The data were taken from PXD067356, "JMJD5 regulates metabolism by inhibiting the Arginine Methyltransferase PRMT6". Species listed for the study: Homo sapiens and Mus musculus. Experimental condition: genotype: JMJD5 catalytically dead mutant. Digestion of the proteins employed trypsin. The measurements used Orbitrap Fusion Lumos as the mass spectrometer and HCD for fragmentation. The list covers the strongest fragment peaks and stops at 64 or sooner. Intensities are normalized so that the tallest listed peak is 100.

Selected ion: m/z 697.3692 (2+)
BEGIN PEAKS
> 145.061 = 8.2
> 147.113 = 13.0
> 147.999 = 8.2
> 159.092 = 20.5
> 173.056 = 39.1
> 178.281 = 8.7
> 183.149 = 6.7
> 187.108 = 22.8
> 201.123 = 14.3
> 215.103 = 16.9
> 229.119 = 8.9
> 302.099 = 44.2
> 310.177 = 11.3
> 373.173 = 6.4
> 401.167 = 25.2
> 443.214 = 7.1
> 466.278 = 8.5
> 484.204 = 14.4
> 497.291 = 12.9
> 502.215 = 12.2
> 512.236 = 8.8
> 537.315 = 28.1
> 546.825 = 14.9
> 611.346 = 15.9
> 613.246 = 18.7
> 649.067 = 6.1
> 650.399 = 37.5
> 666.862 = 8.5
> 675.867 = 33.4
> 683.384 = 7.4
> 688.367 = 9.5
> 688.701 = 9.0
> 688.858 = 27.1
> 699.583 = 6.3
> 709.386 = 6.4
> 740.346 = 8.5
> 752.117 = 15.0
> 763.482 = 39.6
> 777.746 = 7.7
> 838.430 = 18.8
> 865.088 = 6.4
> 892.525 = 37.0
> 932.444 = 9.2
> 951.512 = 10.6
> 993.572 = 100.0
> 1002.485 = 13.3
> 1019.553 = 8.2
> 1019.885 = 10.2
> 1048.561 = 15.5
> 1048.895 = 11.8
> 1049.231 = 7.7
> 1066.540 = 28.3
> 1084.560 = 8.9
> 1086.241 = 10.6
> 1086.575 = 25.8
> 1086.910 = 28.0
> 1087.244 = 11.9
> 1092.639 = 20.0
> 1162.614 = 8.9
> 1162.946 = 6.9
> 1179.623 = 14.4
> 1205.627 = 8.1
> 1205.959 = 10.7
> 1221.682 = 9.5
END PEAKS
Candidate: (+43.01)-EEVTELLARYK
Match probability: 90%
Formula: C61H100N16O21
Theoretical neutral mass: 1392.7249 Da
Error: -0.8 ppm
Explained intensity: 55%
Backbone bonds with an ion: 10 of 10
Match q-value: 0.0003
Observed mass: 1392.724 Da
Assignments:
BEGIN PEAKS
> 145.061 = 8.2 = a(1)+
> 147.113 = 13.0 = y(1)+
> 147.999 = 8.2 = n/a
> 159.092 = 20.5 = n/a
> 173.056 = 39.1 = b(1)+
> 178.281 = 8.7 = n/a
> 183.149 = 6.7 = n/a
> 187.108 = 22.8 = n/a
> 201.123 = 14.3 = int(VT)
> 215.103 = 16.9 = n/a
> 229.119 = 8.9 = int(EV)
> 302.099 = 44.2 = b(2)+
> 310.177 = 11.3 = y(2)+
> 373.173 = 6.4 = a(3)+
> 401.167 = 25.2 = b(3)+
> 443.214 = 7.1 = n/a
> 466.278 = 8.5 = y(3)+
> 484.204 = 14.4 = b(4)-H2O+
> 497.291 = 12.9 = y(8)++
> 502.215 = 12.2 = b(4)+
> 512.236 = 8.8 = n/a
> 537.315 = 28.1 = y(4)+
> 546.825 = 14.9 = y(9)++
> 611.346 = 15.9 = y(10)++
> 613.246 = 18.7 = b(5)-H2O+
> 649.067 = 6.1 = n/a
> 650.399 = 37.5 = y(5)+
> 666.862 = 8.5 = n/a
> 675.867 = 33.4 = n/a
> 683.384 = 7.4 = n/a
> 688.367 = 9.5 = p-H2O++
> 688.701 = 9.0 = n/a
> 688.858 = 27.1 = p-NH3++
> 699.583 = 6.3 = n/a
> 709.386 = 6.4 = n/a
> 740.346 = 8.5 = n/a
> 752.117 = 15.0 = n/a
> 763.482 = 39.6 = y(6)+
> 777.746 = 7.7 = n/a
> 838.430 = 18.8 = n/a
> 865.088 = 6.4 = n/a
> 892.525 = 37.0 = y(7)+
> 932.444 = 9.2 = n/a
> 951.512 = 10.6 = n/a
> 993.572 = 100.0 = y(8)+
> 1002.485 = 13.3 = n/a
> 1019.553 = 8.2 = n/a
> 1019.885 = 10.2 = n/a
> 1048.561 = 15.5 = n/a
> 1048.895 = 11.8 = n/a
> 1049.231 = 7.7 = n/a
> 1066.540 = 28.3 = n/a
> 1084.560 = 8.9 = b(9)+
> 1086.241 = 10.6 = n/a
> 1086.575 = 25.8 = n/a
> 1086.910 = 28.0 = n/a
> 1087.244 = 11.9 = n/a
> 1092.639 = 20.0 = y(9)+
> 1162.614 = 8.9 = n/a
> 1162.946 = 6.9 = n/a
> 1179.623 = 14.4 = n/a
> 1205.627 = 8.1 = n/a
> 1205.959 = 10.7 = n/a
> 1221.682 = 9.5 = y(10)+
END PEAKS